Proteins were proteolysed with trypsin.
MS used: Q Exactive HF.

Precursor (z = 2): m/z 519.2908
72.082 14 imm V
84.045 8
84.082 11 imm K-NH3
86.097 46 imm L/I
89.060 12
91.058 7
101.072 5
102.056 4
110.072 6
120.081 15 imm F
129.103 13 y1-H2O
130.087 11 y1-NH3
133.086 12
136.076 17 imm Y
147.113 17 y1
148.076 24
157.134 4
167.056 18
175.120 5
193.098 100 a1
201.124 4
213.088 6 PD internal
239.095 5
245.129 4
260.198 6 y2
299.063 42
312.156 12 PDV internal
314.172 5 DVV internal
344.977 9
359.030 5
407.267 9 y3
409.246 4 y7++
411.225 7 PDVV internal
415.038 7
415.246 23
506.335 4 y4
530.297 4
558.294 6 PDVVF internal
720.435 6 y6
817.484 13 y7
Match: [Carbamidomethyl]-YPDVVFLK, probability 0.85
Backbone bonds with an ion: 6 of 7 | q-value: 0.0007 | Measured neutral mass: 1036.567 Da